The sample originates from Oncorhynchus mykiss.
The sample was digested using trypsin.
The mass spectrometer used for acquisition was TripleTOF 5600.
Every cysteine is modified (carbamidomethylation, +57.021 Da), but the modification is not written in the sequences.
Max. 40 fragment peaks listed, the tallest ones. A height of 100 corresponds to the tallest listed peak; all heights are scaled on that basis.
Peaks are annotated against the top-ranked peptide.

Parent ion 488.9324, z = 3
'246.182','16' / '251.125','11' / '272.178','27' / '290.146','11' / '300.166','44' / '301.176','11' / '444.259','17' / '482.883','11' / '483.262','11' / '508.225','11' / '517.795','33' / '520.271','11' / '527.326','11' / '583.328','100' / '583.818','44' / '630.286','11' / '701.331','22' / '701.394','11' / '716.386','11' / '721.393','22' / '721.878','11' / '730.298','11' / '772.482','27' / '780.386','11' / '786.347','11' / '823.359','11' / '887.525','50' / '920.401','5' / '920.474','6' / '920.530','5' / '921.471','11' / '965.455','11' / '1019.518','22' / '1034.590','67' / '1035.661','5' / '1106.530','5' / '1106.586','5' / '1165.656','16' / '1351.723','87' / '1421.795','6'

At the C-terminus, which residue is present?
The residue is lysine (K).

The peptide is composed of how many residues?
The peptide is 12 residues long.

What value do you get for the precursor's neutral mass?
The expression (m/z − 1.00728) × 3 evaluates to 1463.775 Da.

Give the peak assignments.
246.182 (y2 +VK), 772.482 (y7), 887.525 (y8 +D), 444.259 (y8 2+), 1034.590 (y9 +F), 517.795 (y9 2+), 583.328 (y10 2+ +M), 1351.723 (y11 +W), 300.166 (b2 +IW), 1106.530 (b9), 272.178 (a2), 483.262 (prec-NH3 3+)

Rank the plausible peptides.
IWMFDKDGLLVK
Match confidence: confident
Could also be: nothing close

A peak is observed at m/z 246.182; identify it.
Peak at m/z 246.182, assigned y2: the last 2 residues (VK), charge 1+.

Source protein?
Malic enzyme (A0A8C7VKT8), residues 366 to 377 (other genes whose proteins hold it: 9).